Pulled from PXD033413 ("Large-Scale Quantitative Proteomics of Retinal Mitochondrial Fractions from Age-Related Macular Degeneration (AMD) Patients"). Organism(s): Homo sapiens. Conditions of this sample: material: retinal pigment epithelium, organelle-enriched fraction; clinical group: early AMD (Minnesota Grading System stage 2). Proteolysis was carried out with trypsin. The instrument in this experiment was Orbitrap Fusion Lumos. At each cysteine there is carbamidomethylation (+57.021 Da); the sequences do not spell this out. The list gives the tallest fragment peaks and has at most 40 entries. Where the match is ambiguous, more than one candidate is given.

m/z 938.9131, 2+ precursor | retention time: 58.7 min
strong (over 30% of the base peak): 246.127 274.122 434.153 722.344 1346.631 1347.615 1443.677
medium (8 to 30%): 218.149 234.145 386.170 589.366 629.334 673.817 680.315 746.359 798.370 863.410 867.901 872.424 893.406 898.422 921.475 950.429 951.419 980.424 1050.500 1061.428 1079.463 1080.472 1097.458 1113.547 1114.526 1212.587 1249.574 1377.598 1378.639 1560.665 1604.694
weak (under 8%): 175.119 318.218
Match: CICPPGLEGEQCEISK
Certainty: very high
PTMs: only the fixed ones
Mass error: -2.6 ppm
Backbone bonds with an ion: 8 of 15
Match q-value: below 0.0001
Protein's organism: Homo sapiens
Order not shown by the fragments: C1-I2, G6-L7, E10-I14, S15-K16
Annotation: [(234.145, "y2"), (246.127, "a2"), (274.122, "b2"), (434.153, "b3"), (673.817, "y12^2+"), (722.344, "y13^2+"), (746.359, "y6-H2O"), (798.370, "b7"), (893.406, "y7"), (950.429, "y8"), (1079.463, "y9"), (1080.472, "y9 isotope"), (1249.574, "y11"), (1346.631, "y12"), (1443.677, "y13")]